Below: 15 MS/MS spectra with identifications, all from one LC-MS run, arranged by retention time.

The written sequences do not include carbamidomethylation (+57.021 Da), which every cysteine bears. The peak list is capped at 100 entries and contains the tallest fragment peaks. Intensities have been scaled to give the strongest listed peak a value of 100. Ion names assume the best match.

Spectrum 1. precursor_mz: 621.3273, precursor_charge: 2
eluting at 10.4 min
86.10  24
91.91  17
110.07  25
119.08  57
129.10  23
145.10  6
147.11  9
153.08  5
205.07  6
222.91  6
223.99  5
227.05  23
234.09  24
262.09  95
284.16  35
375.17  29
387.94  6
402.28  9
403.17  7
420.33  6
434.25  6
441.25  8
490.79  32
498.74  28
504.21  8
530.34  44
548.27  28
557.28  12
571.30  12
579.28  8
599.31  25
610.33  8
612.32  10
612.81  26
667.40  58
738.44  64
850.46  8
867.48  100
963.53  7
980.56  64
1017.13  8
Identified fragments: 86.10 = imm(L/I) | 110.07 = imm(H) | 129.10 = y1-H2O | 147.11 = y1 | 234.09 = a2 | 262.09 = b2 | 375.17 = b3 | 402.28 = y3 | 434.25 = y7²⁺ | 490.79 = y8²⁺ | 498.74 = b8²⁺ | 504.21 = b4 | 530.34 = y4 | 548.27 = b9²⁺ | 612.32 = parent-H2O²⁺ | 612.81 = parent-NH3²⁺ | 667.40 = y5 | 738.44 = y6 | 850.46 = y7-NH3 | 867.48 = y7 | 980.56 = y8
Top hit: TCIEAHQRVK (very strong)

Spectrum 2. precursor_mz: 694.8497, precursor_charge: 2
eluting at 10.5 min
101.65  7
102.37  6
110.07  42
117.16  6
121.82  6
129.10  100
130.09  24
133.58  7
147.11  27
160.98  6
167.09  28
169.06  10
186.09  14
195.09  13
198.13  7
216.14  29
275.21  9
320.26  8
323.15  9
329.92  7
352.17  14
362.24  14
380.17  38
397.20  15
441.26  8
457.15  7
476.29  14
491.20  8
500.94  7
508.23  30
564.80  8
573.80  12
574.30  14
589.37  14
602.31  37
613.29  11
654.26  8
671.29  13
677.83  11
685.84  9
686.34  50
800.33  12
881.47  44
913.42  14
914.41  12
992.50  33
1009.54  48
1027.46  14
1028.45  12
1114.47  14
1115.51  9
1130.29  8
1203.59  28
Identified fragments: 110.07 = imm(H) | 129.10 = y1-H2O | 130.09 = y1-NH3 | 147.11 = y1 | 167.09 = GH-CO internal | 169.06 = b2-NH3 | 186.09 = b2 | 195.09 = GH internal | 198.13 = SK-H2O internal | 216.14 = SK internal | 275.21 = y2 | 323.15 = QGH internal | 352.17 = a4 | 362.24 = y3 | 380.17 = b4 | 476.29 = y4 | 491.20 = b5-NH3 | 508.23 = b5 | 564.80 = y9-H2O²⁺ | 573.80 = y9²⁺ | 574.30 = y9²⁺ isotope | 589.37 = y5 | 602.31 = y10²⁺ | 613.29 = b11-NH3²⁺ | 654.26 = b6-NH3 | 671.29 = b6 | 685.84 = parent-H2O²⁺ | 686.34 = parent-NH3²⁺ | 800.33 = b7 | 881.47 = y7 | 913.42 = b8 | 992.50 = y8-NH3 | 1009.54 = y8 | 1027.46 = b9
Top hit: GQGHQYELNSKK (very strong)

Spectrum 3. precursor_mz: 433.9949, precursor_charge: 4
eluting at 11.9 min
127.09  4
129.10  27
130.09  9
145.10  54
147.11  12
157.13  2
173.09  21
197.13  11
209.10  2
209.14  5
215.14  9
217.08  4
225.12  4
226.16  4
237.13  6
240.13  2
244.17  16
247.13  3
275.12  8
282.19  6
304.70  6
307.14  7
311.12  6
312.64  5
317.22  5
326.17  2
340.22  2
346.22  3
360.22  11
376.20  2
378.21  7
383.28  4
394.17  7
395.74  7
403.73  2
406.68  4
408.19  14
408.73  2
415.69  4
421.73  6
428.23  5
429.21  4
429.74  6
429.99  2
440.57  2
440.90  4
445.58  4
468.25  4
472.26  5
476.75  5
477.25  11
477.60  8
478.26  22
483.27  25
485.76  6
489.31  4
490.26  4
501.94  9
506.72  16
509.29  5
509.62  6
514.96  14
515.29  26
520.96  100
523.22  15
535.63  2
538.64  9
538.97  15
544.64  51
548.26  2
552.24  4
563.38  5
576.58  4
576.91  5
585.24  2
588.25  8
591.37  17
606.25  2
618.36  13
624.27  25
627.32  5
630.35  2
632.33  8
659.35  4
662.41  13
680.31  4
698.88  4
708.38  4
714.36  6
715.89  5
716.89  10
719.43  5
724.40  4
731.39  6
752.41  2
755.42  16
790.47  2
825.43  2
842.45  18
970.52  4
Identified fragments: 129.10 = y1-H2O | 130.09 = y1-NH3 | 145.10 = a2 | 147.11 = y1 | 173.09 = b2 | 209.10 = AH internal | 378.21 = y6²⁺ | 383.28 = LLR internal | 408.73 = y14⁴⁺ | 421.73 = y7²⁺ | 445.58 = y11³⁺ | 476.75 = y8-H2O²⁺ | 477.25 = y8-NH3²⁺ | 483.27 = y12³⁺ | 485.76 = y8²⁺ | 489.31 = y4 | 520.96 = y13³⁺ | 544.64 = y14³⁺ | 618.36 = y5 | 715.89 = y12-NH3²⁺ | 724.40 = y12²⁺ | 755.42 = y6 | 842.45 = y7 | 970.52 = y8
Top hit: TALLRAHQSHERVSK (very strong)

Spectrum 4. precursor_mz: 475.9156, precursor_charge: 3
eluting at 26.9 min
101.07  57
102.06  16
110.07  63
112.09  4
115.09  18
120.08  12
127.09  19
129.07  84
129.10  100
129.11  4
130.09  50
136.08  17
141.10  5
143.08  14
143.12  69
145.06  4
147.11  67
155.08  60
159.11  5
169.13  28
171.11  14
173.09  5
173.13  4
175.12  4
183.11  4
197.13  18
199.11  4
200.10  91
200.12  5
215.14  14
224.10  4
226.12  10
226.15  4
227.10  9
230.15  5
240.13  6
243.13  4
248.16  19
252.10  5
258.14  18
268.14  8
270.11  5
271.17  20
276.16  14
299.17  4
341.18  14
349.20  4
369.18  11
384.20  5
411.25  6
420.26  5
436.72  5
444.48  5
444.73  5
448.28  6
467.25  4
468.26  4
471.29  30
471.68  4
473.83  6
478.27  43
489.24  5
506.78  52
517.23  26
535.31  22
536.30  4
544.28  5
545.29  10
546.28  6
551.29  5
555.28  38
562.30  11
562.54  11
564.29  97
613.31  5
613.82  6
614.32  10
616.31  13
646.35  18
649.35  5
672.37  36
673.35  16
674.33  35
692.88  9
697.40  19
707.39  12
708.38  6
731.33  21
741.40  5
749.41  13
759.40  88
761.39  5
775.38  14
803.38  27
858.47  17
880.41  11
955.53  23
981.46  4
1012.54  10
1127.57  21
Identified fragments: 101.07 = a2 | 110.07 = imm(H) | 115.09 = AA-CO internal | 127.09 = GP-CO internal | 129.07 = b2 | 129.10 = y1-H2O | 130.09 = y1-NH3 | 143.08 = AA internal | 143.12 = AV-CO internal | 147.11 = y1 | 155.08 = GP internal | 169.13 = PV-CO internal | 171.11 = AV internal | 197.13 = PV internal | 200.10 = b3 | 215.14 = LT internal | 230.15 = y2-H2O | 248.16 = y2 | 270.11 = N[+0.9840]GP internal | 271.17 = a4 | 299.17 = b4 | 341.18 = GPVS internal | 369.18 = VN[+0.9840]GP internal | 448.28 = y4 | 478.27 = y9²⁺ | 506.78 = y10²⁺ | 535.31 = y5 | 555.28 = y11-H2O²⁺ | 564.29 = y11²⁺ | 613.82 = y12²⁺ | 649.35 = y13²⁺ | 672.37 = y6 | 741.40 = y7-H2O | 759.40 = y7 | 858.47 = y8 | 955.53 = y9 | 1012.54 = y10 | 1127.57 = y11
Top hit: GAAVN[+0.9840]GPVSHSSLTK (very strong)

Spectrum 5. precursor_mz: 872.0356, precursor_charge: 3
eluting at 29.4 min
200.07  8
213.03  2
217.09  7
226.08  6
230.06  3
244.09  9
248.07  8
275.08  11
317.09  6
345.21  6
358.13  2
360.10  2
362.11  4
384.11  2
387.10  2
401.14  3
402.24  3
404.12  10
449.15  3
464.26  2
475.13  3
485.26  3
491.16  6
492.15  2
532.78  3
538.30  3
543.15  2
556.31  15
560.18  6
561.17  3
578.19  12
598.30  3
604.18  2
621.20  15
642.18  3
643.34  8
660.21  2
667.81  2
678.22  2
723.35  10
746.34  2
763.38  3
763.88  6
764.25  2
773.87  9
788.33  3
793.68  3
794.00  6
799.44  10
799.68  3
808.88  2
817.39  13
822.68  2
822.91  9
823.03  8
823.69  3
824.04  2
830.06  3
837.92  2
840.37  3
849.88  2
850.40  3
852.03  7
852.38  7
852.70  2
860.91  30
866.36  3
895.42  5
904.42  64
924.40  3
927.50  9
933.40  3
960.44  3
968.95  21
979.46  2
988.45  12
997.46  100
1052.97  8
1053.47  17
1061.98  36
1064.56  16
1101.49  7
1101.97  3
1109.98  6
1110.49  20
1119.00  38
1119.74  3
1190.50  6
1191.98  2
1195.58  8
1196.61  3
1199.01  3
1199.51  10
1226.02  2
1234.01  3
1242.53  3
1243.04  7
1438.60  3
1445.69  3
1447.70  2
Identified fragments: 200.07 = b2-H2O | 226.08 = NE-H2O internal | 230.06 = SC-H2O internal | 244.09 = NE internal | 248.07 = SC internal | 275.08 = CN internal | 345.21 = y3 | 360.10 = b3-H2O | 362.11 = SCN internal | 402.24 = y4 | 404.12 = CNE internal | 464.26 = y9²⁺ | 475.13 = b4-NH3 | 491.16 = SCNE internal | 492.15 = b4 | 532.78 = y10²⁺ | 538.30 = y6-H2O | 556.31 = y6 | 598.30 = y11²⁺ | 621.20 = b5 | 643.34 = y7 | 660.21 = b6-H2O | 678.22 = b6 | 723.35 = y13²⁺ | 746.34 = y21³⁺ | 773.87 = y14²⁺ | 799.44 = y8 | 799.68 = y22³⁺ | 808.88 = y15-NH3²⁺ | 817.39 = y15²⁺ | 852.38 = y16-NH3²⁺ | 860.91 = y16²⁺ | 866.36 = parent-NH3³⁺ | 895.42 = y17-H2O²⁺ | 904.42 = y17²⁺ | 927.50 = y9 | 960.44 = y18-NH3²⁺ | 968.95 = y18²⁺ | 988.45 = y19-H2O²⁺ | 997.46 = y19²⁺ | 1052.97 = y20-H2O²⁺ | 1053.47 = y20-NH3²⁺ | 1061.98 = y20²⁺ | 1064.56 = y10 | 1109.98 = y21-H2O²⁺ | 1110.49 = y21-NH3²⁺ | 1119.00 = y21²⁺ | 1190.50 = y22-NH3²⁺ | 1199.01 = y22²⁺ | 1234.01 = y23-NH3²⁺ | 1242.53 = y23²⁺ | 1243.04 = y23²⁺ isotope | 1445.69 = y13
Top hit: [+43.0058]-SSCNEGESSSTSYMHQRSPGGPTK (very strong)

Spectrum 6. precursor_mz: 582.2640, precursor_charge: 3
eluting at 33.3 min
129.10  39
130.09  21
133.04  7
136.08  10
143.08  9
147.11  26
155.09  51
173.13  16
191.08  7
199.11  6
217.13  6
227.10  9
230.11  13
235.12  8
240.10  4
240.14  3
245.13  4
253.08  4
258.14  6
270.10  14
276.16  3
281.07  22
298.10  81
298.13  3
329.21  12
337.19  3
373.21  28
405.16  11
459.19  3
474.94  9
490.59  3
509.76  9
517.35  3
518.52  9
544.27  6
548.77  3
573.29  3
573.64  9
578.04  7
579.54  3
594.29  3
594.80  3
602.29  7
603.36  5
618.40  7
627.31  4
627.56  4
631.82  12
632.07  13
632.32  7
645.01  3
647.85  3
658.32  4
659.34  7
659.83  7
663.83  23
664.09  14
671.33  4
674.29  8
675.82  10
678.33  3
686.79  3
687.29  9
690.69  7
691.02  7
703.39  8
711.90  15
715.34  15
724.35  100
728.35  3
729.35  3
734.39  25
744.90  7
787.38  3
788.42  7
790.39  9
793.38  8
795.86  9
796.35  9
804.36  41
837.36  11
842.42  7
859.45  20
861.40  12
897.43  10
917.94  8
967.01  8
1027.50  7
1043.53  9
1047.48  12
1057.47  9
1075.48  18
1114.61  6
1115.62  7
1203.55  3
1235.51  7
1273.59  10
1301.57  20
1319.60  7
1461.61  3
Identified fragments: 129.10 = y1-H2O | 130.09 = y1-NH3 | 133.04 = imm(C(cam)) | 147.11 = y1 | 258.14 = y2-H2O | 270.10 = a2 | 276.16 = y2 | 298.10 = b2 | 373.21 = y3 | 405.16 = CPF internal | 602.29 = y10²⁺ | 658.32 = PFCPR internal | 675.82 = y11²⁺ | 686.79 = b11²⁺ | 715.34 = y6-H2O | 724.35 = y12²⁺ | 790.39 = y7 | 804.36 = y13²⁺ | 1043.53 = y9 | 1203.55 = y10
Top hit: HCPFCPRGLCSPEK (very strong)

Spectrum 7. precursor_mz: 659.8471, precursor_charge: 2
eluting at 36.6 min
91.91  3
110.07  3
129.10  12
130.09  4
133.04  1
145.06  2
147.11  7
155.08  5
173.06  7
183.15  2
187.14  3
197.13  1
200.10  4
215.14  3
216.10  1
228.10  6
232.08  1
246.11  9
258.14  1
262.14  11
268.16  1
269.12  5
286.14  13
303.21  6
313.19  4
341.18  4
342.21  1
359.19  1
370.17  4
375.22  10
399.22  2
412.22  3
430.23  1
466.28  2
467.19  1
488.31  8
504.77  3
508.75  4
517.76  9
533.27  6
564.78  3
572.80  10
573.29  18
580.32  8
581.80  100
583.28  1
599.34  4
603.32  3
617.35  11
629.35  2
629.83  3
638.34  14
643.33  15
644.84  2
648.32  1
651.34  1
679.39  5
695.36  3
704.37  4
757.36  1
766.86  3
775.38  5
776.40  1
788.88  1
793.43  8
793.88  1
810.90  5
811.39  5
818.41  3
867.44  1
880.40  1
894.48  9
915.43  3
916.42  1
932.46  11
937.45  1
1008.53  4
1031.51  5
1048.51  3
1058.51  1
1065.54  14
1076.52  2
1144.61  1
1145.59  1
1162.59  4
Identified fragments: 129.10 = a1 | 130.09 = y1-NH3 | 147.11 = y1 | 155.08 = PG internal | 216.10 = NT internal | 269.12 = PGN internal | 303.21 = y2 | 370.17 = PGNT internal | 466.28 = y3 | 504.77 = y8²⁺ | 533.27 = y9²⁺ | 572.80 = y10-H2O²⁺ | 573.29 = y10-NH3²⁺ | 580.32 = y4 | 581.80 = y10²⁺ | 583.28 = PGNTNV internal | 651.34 = parent-NH3²⁺ | 679.39 = y5 | 793.43 = y6 | 894.48 = y7 | 1008.53 = y8 | 1048.51 = y9-NH3 | 1065.54 = y9 | 1162.59 = y10
Top hit: [+43.0058]-LPGNTNVNYRK (very strong)

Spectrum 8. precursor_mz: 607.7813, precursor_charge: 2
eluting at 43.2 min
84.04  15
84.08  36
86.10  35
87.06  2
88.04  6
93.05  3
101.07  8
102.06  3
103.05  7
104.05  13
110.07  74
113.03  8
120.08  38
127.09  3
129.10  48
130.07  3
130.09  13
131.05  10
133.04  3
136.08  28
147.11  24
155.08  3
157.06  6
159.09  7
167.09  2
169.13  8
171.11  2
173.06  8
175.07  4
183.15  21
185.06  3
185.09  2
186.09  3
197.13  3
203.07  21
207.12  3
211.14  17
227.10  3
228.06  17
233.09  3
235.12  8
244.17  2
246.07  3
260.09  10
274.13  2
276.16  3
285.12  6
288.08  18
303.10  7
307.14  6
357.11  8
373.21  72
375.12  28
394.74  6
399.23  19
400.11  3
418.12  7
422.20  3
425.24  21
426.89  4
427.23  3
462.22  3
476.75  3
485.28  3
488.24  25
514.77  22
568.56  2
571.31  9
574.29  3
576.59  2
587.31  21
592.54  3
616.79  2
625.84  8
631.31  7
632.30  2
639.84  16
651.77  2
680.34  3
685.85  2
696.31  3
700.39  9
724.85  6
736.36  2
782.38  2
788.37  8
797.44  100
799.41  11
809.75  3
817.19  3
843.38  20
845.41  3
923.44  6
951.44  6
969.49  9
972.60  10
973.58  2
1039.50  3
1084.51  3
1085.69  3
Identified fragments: 84.04 = imm(E-H2O) | 84.08 = imm(K-NH3) | 86.10 = imm(L/I) | 88.04 = imm(D) | 102.06 = imm(E) | 103.05 = a1 | 129.10 = y1-H2O | 130.09 = y1-NH3 | 131.05 = b1 | 147.11 = y1 | 228.06 = b2-H2O | 246.07 = b2 | 276.16 = y2 | 288.08 = DGD internal | 303.10 = b3 | 373.21 = y3 | 399.23 = y7²⁺ | 400.11 = b4-H2O | 418.12 = b4 | 425.24 = DPIV internal | 488.24 = y4 | 587.31 = y5 | 700.39 = y6 | 797.44 = y7 | 969.49 = y9 | 1084.51 = y10
Top hit: [+43.0058]-SDGDPIVDPEK (very strong)

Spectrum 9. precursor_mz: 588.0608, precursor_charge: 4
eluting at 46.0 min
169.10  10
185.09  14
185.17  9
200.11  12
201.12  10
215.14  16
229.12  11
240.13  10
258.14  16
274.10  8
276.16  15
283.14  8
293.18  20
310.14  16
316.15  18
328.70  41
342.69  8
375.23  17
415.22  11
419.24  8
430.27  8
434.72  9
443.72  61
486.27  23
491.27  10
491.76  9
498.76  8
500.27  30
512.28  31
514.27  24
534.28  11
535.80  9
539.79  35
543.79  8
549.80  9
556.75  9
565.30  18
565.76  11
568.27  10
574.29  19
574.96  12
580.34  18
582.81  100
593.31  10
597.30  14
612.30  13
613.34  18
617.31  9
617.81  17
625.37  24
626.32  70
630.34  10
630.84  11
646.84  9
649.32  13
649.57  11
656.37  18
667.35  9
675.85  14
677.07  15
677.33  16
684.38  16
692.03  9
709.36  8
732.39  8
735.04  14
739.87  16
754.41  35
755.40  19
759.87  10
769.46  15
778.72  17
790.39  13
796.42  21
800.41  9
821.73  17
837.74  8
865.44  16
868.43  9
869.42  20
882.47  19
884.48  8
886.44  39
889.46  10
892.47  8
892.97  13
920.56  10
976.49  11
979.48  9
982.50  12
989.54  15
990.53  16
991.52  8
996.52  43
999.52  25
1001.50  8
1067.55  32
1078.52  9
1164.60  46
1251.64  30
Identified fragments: 169.10 = PA internal | 185.09 = SP internal | 200.11 = b1 | 201.12 = EV-CO internal | 229.12 = EV internal | 258.14 = y2-H2O | 274.10 = ASD internal | 276.16 = y2 | 283.14 = PAN internal | 316.15 = SDL internal | 342.69 = b6²⁺ | 375.23 = y3 | 415.22 = SDLV internal | 434.72 = b8-H2O²⁺ | 443.72 = b8²⁺ | 498.76 = y8²⁺ | 500.27 = b9²⁺ | 512.28 = y4 | 514.27 = b4 | 534.28 = y9²⁺ | 549.80 = b10²⁺ | 574.29 = y10-NH3²⁺ | 582.81 = y10²⁺ | 593.31 = b11²⁺ | 613.34 = b5 | 617.31 = y11-H2O²⁺ | 617.81 = y11-NH3²⁺ | 625.37 = y5 | 626.32 = y11²⁺ | 667.35 = b6-NH3 | 675.85 = y12²⁺ | 684.38 = b6 | 692.03 = b19³⁺ | 735.04 = b20³⁺ | 754.41 = y6 | 865.44 = y7-NH3 | 868.43 = b8-H2O | 869.42 = b8-NH3 | 882.47 = y7 | 886.44 = b8 | 979.48 = y8-NH3 | 982.50 = b9-NH3 | 996.52 = y8 | 999.52 = b9 | 1067.55 = y9 | 1164.60 = y10 | 1251.64 = y11
Top hit: [+43.0058]-RKGEVASDLVSPANQELHVEK (very strong)

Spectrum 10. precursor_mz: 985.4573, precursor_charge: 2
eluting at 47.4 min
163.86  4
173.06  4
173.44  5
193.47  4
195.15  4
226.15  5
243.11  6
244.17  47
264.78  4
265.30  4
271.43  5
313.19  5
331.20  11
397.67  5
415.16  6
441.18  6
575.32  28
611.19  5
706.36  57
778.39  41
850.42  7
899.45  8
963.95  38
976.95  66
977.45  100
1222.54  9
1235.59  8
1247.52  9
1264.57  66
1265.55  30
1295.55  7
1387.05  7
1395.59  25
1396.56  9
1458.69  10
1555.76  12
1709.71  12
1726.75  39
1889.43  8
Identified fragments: 173.06 = b1 | 226.15 = y2-H2O | 243.11 = QN internal | 244.17 = y2 | 313.19 = y3-H2O | 331.20 = y3 | 415.16 = b3 | 575.32 = y5 | 706.36 = y6 | 778.39 = y14²⁺ | 976.95 = parent-NH3²⁺ | 977.45 = parent-NH3²⁺ isotope | 1395.59 = b12 | 1555.76 = y14 | 1709.71 = b15-NH3 | 1726.75 = b15
Top hit: [+43.0058]-EQNPPPARSEDMPFSPK (strong)

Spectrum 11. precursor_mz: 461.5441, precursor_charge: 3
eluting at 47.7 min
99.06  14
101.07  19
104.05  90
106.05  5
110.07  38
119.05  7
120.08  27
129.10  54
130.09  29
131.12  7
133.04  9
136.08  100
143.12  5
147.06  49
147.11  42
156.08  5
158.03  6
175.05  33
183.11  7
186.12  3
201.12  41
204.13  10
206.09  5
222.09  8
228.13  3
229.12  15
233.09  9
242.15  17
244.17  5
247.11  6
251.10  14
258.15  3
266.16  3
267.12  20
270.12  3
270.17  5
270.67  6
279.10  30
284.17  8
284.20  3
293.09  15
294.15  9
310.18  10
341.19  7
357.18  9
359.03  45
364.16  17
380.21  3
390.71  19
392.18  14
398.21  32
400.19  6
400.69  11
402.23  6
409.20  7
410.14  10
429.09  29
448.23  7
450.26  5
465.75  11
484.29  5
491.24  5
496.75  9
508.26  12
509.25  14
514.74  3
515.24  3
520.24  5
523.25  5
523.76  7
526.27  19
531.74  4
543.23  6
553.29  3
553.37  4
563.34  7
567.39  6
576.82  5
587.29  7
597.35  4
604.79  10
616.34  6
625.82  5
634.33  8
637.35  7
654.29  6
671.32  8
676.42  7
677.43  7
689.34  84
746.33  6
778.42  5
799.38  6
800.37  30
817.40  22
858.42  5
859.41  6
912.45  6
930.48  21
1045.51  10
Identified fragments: 101.07 = imm(Q) | 104.05 = imm(M) | 110.07 = imm(H) | 129.10 = y1-H2O | 130.09 = y1-NH3 | 136.08 = imm(Y) | 147.06 = a1 | 147.11 = y1 | 175.05 = b1 | 201.12 = DL-CO internal | 229.12 = DL internal | 242.15 = LQ internal | 251.10 = YD-CO internal | 266.16 = y2-H2O | 279.10 = YD internal | 284.17 = y2 | 341.19 = y3 | 357.18 = DLQ internal | 380.21 = y4-H2O | 392.18 = YDL internal | 398.21 = y4 | 400.69 = y7-NH3²⁺ | 409.20 = y7²⁺ | 465.75 = y8²⁺ | 509.25 = y5-NH3 | 514.74 = y9-NH3²⁺ | 520.24 = YDLQ internal | 523.25 = y9²⁺ | 526.27 = y5 | 604.79 = y10²⁺ | 689.34 = y6 | 800.37 = y7-NH3 | 817.40 = y7 | 930.48 = y8 | 1045.51 = y9
Top hit: [+43.0058]-MYDLQYQGGHK (very strong)

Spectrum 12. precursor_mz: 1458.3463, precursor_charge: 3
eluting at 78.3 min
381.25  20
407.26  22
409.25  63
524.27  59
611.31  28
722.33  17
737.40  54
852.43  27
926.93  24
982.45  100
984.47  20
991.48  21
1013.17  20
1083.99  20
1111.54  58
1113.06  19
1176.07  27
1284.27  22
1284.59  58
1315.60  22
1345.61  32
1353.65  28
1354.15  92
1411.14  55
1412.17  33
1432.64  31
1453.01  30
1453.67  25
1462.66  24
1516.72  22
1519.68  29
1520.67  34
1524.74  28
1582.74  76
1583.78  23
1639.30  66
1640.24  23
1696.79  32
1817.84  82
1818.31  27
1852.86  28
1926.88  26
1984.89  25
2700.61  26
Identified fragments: 381.25 = a4 | 407.26 = y3 | 409.25 = b4 | 524.27 = b5 | 611.31 = b6 | 722.33 = b7-H2O | 737.40 = y6 | 852.43 = y7 | 926.93 = y16²⁺ | 982.45 = b10 | 1111.54 = y20²⁺ | 1176.07 = y21²⁺ | 1345.61 = y11 | 1353.65 = y24²⁺ | 1432.64 = y12 | 1519.68 = y13 | 1524.74 = y27²⁺ | 1852.86 = y16
Top hit: [-17.0265]-QALLDSEGNADIDQVDNLQEGPSKPVHSSTNYDDAMQFLK (strong)

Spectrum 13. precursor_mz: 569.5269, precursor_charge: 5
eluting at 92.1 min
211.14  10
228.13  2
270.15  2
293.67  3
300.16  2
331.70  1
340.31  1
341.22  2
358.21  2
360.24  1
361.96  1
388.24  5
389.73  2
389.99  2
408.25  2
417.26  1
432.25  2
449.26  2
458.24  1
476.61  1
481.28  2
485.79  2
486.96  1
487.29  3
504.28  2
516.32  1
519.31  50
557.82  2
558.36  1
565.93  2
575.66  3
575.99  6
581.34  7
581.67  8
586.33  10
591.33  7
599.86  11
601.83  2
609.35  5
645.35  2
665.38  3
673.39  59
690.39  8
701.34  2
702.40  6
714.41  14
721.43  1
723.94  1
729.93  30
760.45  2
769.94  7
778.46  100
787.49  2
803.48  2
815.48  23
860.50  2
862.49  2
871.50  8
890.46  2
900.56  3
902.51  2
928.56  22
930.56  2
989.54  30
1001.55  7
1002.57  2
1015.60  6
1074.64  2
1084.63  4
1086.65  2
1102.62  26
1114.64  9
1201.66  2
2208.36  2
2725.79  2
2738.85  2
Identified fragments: 211.14 = PL internal | 270.15 = b3-H2O | 293.67 = y5²⁺ | 300.16 = LGE internal | 358.21 = PLF internal | 360.24 = y3 | 408.25 = y7²⁺ | 417.26 = LFR internal | 449.26 = y12³⁺ | 486.96 = y13³⁺ | 519.31 = y14³⁺ | 565.93 = parent-H2O⁵⁺ | 581.34 = y15³⁺ | 581.67 = y15³⁺ isotope | 586.33 = y5 | 591.33 = b5 | 599.86 = y11²⁺ | 673.39 = y12²⁺ | 690.39 = b6 | 729.93 = y13²⁺ | 769.94 = y14-NH3²⁺ | 778.46 = y14²⁺ | 803.48 = b7 | 815.48 = y7 | 860.50 = b8 | 862.49 = y15-H2O²⁺ | 871.50 = y15²⁺ | 928.56 = y8 | 989.54 = b9 | 1074.64 = a10 | 1084.63 = b10-H2O | 1102.62 = b10
Top hit: SSLFRVLGELWPLFGGRLTKPERGK (very strong)

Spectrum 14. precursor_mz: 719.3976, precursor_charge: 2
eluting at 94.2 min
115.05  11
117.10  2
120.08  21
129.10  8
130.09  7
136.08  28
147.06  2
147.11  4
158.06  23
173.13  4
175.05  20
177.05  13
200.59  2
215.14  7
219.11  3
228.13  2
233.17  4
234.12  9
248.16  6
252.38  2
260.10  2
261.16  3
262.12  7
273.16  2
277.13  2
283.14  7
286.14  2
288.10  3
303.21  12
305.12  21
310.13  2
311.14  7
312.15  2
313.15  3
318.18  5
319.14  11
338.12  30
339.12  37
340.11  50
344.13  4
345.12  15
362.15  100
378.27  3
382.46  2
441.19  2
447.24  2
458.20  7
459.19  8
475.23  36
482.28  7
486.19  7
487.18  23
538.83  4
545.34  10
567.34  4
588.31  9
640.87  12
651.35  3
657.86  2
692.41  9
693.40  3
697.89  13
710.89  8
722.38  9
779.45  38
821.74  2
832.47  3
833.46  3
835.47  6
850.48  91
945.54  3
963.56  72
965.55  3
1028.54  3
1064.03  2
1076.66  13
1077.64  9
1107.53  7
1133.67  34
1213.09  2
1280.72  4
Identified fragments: 120.08 = imm(F) | 129.10 = y1-H2O | 130.09 = y1-NH3 | 147.11 = y1 | 158.06 = b1 | 233.17 = FL-CO internal | 261.16 = FL internal | 277.13 = a2 | 288.10 = b2-NH3 | 303.21 = y2 | 305.12 = b2 | 344.13 = b3-H2O | 345.12 = b3-NH3 | 362.15 = b3 | 447.24 = a4 | 458.20 = b4-NH3 | 475.23 = b4 | 482.28 = y8²⁺ | 538.83 = y9²⁺ | 545.34 = y4 | 567.34 = y10²⁺ | 588.31 = b5 | 640.87 = y11²⁺ | 692.41 = y5 | 710.89 = parent-NH3²⁺ | 779.45 = y6 | 832.47 = y7-H2O | 833.46 = y7-NH3 | 850.48 = y7 | 963.56 = y8 | 1076.66 = y9 | 1133.67 = y10 | 1280.72 = y11
Top hit: [+43.0058]-NFGLIASFLERK (very strong)

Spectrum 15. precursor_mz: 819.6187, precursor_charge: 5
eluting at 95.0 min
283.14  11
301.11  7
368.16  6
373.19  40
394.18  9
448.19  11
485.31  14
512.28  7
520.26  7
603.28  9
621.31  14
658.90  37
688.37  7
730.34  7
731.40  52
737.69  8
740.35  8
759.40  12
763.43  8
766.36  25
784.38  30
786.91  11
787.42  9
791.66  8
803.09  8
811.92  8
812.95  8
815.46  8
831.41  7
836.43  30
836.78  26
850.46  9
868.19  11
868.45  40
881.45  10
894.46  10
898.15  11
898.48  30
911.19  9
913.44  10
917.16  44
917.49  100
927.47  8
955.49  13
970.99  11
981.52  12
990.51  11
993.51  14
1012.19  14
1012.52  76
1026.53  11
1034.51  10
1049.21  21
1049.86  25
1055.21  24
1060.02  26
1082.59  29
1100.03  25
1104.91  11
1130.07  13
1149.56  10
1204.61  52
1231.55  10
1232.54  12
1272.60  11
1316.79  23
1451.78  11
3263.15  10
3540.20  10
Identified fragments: 301.11 = QGD internal | 373.19 = b3 | 448.19 = FQGD internal | 520.26 = b4 | 603.28 = b5-H2O | 621.31 = b5 | 731.40 = y7 | 766.36 = b6-H2O | 784.38 = b6 | 803.09 = y22³⁺ | 868.45 = y8 | 898.15 = y25³⁺ | 898.48 = y25³⁺ isotope | 913.44 = b7-H2O | 917.16 = y26³⁺ | 981.52 = y9 | 1012.19 = y29³⁺ | 1012.52 = y29³⁺ isotope | 1082.59 = y10 | 1231.55 = b10 | 1232.54 = b10 isotope | 1451.78 = y14
Top hit: CVLFTYFQGDIGSVVDEHFSRALGQAITLHPESAISK at M+1 (strong)

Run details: The sample under study is from Homo sapiens. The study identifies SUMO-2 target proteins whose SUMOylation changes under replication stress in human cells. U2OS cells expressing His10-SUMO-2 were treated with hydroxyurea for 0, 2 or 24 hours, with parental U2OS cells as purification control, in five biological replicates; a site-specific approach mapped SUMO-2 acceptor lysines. Digestion protease: trypsin. Fragmentation method: HCD.